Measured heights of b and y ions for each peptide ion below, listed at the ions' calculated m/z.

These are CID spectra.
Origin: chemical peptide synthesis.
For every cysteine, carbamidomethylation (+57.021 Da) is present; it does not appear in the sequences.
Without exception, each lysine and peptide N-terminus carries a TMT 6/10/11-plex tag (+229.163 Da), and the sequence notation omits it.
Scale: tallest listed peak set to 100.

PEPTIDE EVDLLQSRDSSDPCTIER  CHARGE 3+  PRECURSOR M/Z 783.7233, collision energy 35
(359.21,10) b1 | (417.25,1) y3 | (458.28,5) b2 | (518.29,2) y4 | (573.31,60) b3
(585.84,5) b8^2 | (643.35,16) b9^2 | (668.30,2) y11^2 | (678.32,2) y5 | (686.39,18) b4
(711.82,2) y12^2 | (730.38,7) b11^2 | (775.38,100) y6 | (787.90,32) b12^2 | (799.48,12) b5
(832.39,1) y14^2 | (836.42,1) b13^2 | (888.93,48) y15^2 | (890.40,10) y7 | (916.44,3) b14^2
(927.53,10) b6 | (946.44,2) y16^2 | (966.96,5) b15^2 | (977.44,1) y8 | (995.98,5) y17^2
(1014.57,4) b7 | (1023.50,3) b16^2 | (1064.47,6) y9 | (1088.03,9) b17^2 | (1179.49,3) y10
(1574.79,2) b12

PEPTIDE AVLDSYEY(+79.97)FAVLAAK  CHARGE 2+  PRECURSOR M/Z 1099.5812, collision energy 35
(376.28,41) y1 | (400.28,13) b2 | (447.31,18) y2 | (513.36,13) b3 | (518.35,38) y3
(596.32,2) y8^2 | (628.39,100) b4 | (631.43,37) y4 | (715.42,23) b5 | (730.50,12) y5
(801.54,15) y6 | (843.40,4) y12^2 | (878.48,25) b6 | (899.95,19) y13^2 | (948.61,25) y7
(949.48,26) y14^2 | (1007.52,39) b7 | (1191.64,28) y8 | (1250.55,15) b8 | (1320.68,12) y9
(1397.62,22) b9 | (1468.66,30) b10 | (1483.74,19) y10 | (1567.73,38) b11 | (1570.78,69) y11
(1680.81,20) b12 | (1685.80,18) y12 | (1751.85,7) b13 | (1798.89,12) y13 | (1822.89,6) b14
(1897.95,6) y14

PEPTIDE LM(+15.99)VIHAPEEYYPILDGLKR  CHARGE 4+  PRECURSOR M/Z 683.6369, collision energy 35
(343.25,1) b1 | (351.74,12) y4^2 | (420.25,33) b5^2 | (455.77,23) b6^2 | (490.29,2) b2
(568.82,3) b8^2 | (570.87,11) y8^2 | (589.36,7) b3 | (608.00,37) y13^3 | (631.68,16) y14^3
(633.34,3) b9^2 | (652.40,5) y9^2 | (702.44,18) b4 | (714.87,2) b10^2 | (733.93,10) y10^2
(796.41,4) b11^2 | (798.45,12) y11^2 | (839.50,6) b5 | (862.97,6) y12^2 | (901.47,1) b13^2
(910.54,10) b6 | (911.50,100) y13^2 | (947.02,16) y14^2 | (1015.55,11) y15^2 | (1121.63,1) y17^2
(1140.73,1) y8

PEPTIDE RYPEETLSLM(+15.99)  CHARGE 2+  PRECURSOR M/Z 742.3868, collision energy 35
(279.14,5) y2 | (366.17,4) y3 | (386.27,7) b1 | (452.74,10) b5^2 | (479.25,2) y4
(503.26,8) b6^2 | (549.33,9) b2 | (559.81,23) b7^2 | (580.30,4) y5 | (603.32,67) b8^2
(646.39,24) b3 | (659.86,100) b9^2 | (775.43,14) b4 | (904.47,13) b5 | (935.44,5) y8
(1005.52,6) b6 | (1098.50,4) y9 | (1118.60,21) b7 | (1205.64,16) b8 | (1318.72,14) b9

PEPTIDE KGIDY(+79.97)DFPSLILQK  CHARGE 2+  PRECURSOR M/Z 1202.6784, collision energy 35
(376.28,13) y1 | (504.33,12) y2 | (587.43,18) b1 | (617.42,22) y3 | (644.45,7) b2
(645.39,1) y9^2 | (689.35,2) b7^2 | (730.50,10) y4 | (737.87,1) b8^2 | (757.53,13) b3
(781.39,1) b9^2 | (824.42,1) y11^2 | (837.93,2) b10^2 | (843.59,6) y5 | (872.56,66) b4
(894.47,6) b11^2 | (930.62,4) y6 | (951.01,3) b12^2 | (1015.04,6) b13^2 | (1027.67,31) y7
(1115.59,13) b5 | (1174.74,100) y8 | (1230.62,75) b6 | (1289.77,5) y9 | (1377.69,16) b7
(1474.74,2) b8 | (1532.80,32) y10 | (1561.77,1) b9 | (1647.82,6) y11 | (1674.85,2) b10
(1760.91,2) y12 | (1787.94,13) b11 | (1817.93,13) y13 | (1901.02,6) b12

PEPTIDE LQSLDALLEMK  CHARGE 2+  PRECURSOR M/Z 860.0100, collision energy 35
(343.25,13) b1 | (376.28,17) y1 | (471.31,17) b2 | (507.32,38) y2 | (558.34,13) b3
(636.36,27) y3 | (671.43,13) b4 | (688.89,2) y10^2 | (749.44,27) y4 | (786.46,100) b5
(862.53,1) y5 | (933.56,72) y6 | (970.58,28) b7 | (1048.59,22) y7 | (1083.66,21) b8
(1161.68,10) y8 | (1212.70,31) b9 | (1248.71,18) y9 | (1343.74,9) b10 | (1376.77,14) y10

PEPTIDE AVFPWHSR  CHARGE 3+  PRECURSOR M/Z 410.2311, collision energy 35
(175.12,3) y1 | (200.11,12) y3^2 | (262.15,18) y2 | (293.15,1) y4^2 | (301.21,2) b1
(341.67,57) y5^2 | (399.21,74) y3 | (400.28,54) b2 | (484.27,11) b6^2 | (527.79,2) b7^2
(547.34,100) b3 | (585.29,27) y4 | (644.40,2) b4 | (682.34,20) y5 | (830.48,8) b5

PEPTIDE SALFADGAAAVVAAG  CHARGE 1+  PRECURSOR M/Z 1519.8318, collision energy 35
(501.32,6) b3 | (648.39,9) b4 | (719.43,9) b5 | (834.46,71) b6 | (891.48,12) b7
(962.51,37) b8 | (1033.55,51) b9 | (1104.59,79) b10 | (1203.64,100) y14 | (1302.73,83) b12
(1373.76,55) b13 | (1444.80,48) b14

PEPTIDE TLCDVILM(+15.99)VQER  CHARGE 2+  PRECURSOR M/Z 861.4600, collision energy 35
(719.36,100) b4 | (818.43,17) b5 | (931.51,33) b6 | (1003.56,50) y8 | (1044.60,17) b7

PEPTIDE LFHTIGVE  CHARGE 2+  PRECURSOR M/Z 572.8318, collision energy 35
(247.13,2) y2 | (304.15,2) y3 | (343.25,11) b1 | (364.72,20) b4^2 | (417.23,5) y4
(421.26,12) b5^2 | (449.77,100) b6^2 | (490.32,28) b2 | (499.31,53) b7^2 | (518.28,4) y5
(627.38,11) b3 | (655.34,1) y6 | (728.43,11) b4 | (841.51,8) b5 | (898.53,3) b6

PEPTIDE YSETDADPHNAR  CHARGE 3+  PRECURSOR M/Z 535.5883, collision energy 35
(175.12,1) y1 | (246.16,2) y2 | (249.13,13) y4^2 | (297.66,100) y5^2 | (360.20,15) y3
(390.69,24) y7^2 | (393.23,1) b1 | (480.27,2) b2 | (497.26,15) y4 | (498.73,6) y9^2
(594.31,28) y5 | (609.31,10) b3 | (623.28,2) b9^2 | (680.30,2) b10^2 | (709.34,4) y6
(710.36,6) b4 | (715.82,1) b11^2 | (780.37,1) y7 | (825.38,22) b5 | (895.40,1) y8
(896.42,3) b6 | (1011.45,34) b7